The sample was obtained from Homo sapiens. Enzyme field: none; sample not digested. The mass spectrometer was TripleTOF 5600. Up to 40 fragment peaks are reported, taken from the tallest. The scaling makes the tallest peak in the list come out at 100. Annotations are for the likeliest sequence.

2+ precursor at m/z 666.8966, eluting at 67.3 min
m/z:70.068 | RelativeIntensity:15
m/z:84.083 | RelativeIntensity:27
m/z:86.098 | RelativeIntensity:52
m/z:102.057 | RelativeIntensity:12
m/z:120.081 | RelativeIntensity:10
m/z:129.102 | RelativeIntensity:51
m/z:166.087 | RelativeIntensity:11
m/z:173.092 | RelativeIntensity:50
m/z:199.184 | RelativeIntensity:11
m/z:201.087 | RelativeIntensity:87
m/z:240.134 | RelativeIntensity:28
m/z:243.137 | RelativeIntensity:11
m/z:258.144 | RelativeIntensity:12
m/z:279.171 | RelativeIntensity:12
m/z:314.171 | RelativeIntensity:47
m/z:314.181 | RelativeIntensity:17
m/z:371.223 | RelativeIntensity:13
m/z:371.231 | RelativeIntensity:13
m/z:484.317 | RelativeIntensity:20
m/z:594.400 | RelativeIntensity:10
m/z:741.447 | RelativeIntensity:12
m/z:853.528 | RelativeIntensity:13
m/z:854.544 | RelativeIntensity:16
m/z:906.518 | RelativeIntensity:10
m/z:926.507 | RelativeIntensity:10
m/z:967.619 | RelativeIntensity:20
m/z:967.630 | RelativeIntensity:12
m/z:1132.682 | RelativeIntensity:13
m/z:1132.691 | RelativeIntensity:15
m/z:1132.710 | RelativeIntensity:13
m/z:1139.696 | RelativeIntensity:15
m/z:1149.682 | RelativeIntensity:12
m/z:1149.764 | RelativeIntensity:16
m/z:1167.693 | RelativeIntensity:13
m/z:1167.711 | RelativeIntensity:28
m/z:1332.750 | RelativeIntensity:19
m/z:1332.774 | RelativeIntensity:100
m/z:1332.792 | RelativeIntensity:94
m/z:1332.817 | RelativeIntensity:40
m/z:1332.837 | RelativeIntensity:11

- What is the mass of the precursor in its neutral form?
  Applying (m/z − 1.00728) × 2 yields 1331.779 Da.

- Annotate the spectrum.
  166.087 y(1) +F
279.171 y(2) +L
906.518 y(7)
1132.691 y(9) +LL
201.087 b(2) +AE
314.171 b(3) +L
926.507 b(8)
1167.693 b(10) +KL
1149.682 b(10)-H2O
173.092 a(2)
1139.696 a(10)
1332.774 precursor
371.231 int LEK
86.098 immonium L/I
120.081 immonium F

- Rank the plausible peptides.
  AELLEKLEKLF
Reliability: 0.99